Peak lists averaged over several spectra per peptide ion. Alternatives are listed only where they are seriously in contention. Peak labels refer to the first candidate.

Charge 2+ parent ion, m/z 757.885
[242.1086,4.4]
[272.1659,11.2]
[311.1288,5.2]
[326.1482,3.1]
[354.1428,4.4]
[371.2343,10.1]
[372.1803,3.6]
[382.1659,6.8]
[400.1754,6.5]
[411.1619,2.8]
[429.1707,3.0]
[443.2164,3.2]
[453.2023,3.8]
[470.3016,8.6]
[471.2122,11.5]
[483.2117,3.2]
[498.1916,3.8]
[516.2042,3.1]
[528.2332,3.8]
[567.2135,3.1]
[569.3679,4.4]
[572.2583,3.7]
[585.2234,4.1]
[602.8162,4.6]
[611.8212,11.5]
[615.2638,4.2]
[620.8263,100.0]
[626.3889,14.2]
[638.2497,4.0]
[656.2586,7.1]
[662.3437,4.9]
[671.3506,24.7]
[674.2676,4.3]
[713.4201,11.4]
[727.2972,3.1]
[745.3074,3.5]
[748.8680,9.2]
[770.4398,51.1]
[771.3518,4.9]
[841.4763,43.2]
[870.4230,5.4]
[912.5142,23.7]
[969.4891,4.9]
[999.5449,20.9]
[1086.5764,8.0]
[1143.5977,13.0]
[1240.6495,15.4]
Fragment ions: 272.1659 is y2, 371.2343 is y3, 470.3016 is y4, 569.3679 is y5, 626.3889 is y6, 713.4201 is y7, 770.4398 is y8, 841.4763 is y9, 912.5142 is y10, 999.5449 is y11, 1086.5764 is y12, 1143.5977 is y13, 1240.6495 is y14, 620.8263 is y14^2+, 671.3506 is y15^2+, 429.1707 is b4, 516.2042 is b5, 674.2676 is b7, 745.3074 is b8, 611.8212 is y14-H2O^2+, 662.3437 is y15-H2O^2+, 354.1428 is b3-H2O, 411.1619 is b4-H2O, 498.1916 is b5-H2O, 585.2234 is b6-H2O, 656.2586 is b7-H2O, 727.2972 is b8-H2O, 748.8680 is prec-H2O^2+, 242.1086 is int(PGS), 400.1754 is int(PGSSA), 471.2122 is int(PGSSAA)
Assignment: (ac)-MTPGSSAAGSGVVVPR - 99%
Chemical formula: C63H107N19O22S | Monoisotopic mass: 1513.7559 Da | Matched intensity: 87% | Stretches of unproven order: P15-R16

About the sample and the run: Sample: Zea mays. Precursor fragmentation: CID.